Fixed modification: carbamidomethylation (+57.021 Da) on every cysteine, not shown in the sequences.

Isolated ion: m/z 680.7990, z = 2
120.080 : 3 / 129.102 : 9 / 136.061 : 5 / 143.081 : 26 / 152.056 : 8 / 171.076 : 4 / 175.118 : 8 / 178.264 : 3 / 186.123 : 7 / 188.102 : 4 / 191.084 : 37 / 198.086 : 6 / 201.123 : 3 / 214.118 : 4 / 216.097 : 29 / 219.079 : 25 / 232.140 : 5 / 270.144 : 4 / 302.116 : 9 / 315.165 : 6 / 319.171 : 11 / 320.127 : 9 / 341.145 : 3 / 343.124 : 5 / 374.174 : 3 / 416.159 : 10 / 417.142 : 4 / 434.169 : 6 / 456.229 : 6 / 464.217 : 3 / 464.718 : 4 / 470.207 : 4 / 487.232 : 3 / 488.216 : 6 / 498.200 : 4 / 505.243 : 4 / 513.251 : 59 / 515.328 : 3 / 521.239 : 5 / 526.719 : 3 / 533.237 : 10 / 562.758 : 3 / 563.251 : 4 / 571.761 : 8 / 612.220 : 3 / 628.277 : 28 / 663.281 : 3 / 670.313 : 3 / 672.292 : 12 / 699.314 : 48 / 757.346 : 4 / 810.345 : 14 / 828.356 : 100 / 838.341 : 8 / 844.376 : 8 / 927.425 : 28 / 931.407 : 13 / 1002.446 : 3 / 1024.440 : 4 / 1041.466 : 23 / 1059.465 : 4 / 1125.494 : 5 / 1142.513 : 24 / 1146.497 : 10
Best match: SMTNVEADGHSGR - confident, 99%
Calculated monoisotopic mass: 1359.5837 Da
Precursor mass error: -0.2 ppm
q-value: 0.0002
Ions assigned: 828.356 y8, 513.251 y5, 699.314 y7, 191.084 a2, 216.097 int. TN, 927.425 y9, 628.277 y6, 219.079 b2, 1142.513 y11, 1041.466 y10, 810.345 y8-18, 319.171 y3, 533.237 b5, 416.159 b4-18, 320.127 b3, 302.116 b3-18, 175.118 y1, 571.761 y11(2+), 186.123 int. NV-28, 456.229 y4, 315.165 int. TNV, 434.169 b4, 198.086 int. TN-18, 232.140 y2, 1125.494 y11-17, 521.239 y10(2+), 505.243 a5, 1024.440 y10-17, 563.251 y11-17(2+), 417.142 b4-17, 214.118 int. NV, 188.102 int. TN-28, 464.718 y9(2+) 13C, 562.758 y11-18(2+), 464.217 y9(2+)

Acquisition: enzyme=trypsin. MS2 spectra: HCD, acquired on Orbitrap Fusion Lumos.